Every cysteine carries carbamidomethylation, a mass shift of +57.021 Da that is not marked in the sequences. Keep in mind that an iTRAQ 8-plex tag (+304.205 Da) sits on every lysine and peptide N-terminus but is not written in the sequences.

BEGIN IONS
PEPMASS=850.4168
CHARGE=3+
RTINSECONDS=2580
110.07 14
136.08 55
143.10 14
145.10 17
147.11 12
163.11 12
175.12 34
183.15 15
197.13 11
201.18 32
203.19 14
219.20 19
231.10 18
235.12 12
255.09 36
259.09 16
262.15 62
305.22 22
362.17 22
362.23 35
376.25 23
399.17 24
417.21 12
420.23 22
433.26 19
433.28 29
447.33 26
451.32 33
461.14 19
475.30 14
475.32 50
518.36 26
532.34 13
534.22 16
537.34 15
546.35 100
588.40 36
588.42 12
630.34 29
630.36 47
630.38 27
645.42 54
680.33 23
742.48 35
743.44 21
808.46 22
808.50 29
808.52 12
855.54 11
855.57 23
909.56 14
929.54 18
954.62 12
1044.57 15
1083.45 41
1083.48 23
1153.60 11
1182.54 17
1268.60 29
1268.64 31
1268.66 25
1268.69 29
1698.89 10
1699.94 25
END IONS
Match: GILGYTDEDVVSNDFVGDSRS [very strong, 98%]
Modifications: only the fixed ones | Elemental formula: C102[13C]7H169N28[15N]O41 | Theoretical neutral mass: 2548.2236 Da | Precursor mass error: +2.0 ppm | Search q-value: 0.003 | Neutral mass: 2548.229 Da
Ions assigned: y2 262.15, y10 1083.48, y11 1182.54, b1 362.23, b2 475.32, b3 588.40, b4 645.42, b5 808.50, b8 1153.60, b9 1268.64, a2 447.33, DFV internal 362.17, imm Y 136.08

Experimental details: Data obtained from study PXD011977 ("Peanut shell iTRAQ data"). Sample species: Arachis hypogaea. Conditions of this sample: run type: fraction series; material: shell; extract: high-pH reversed-phase peptide fraction; itraq channels: mixed treatment conditions. The digest was prepared with trypsin. Acquisition instrument: TripleTOF 5600.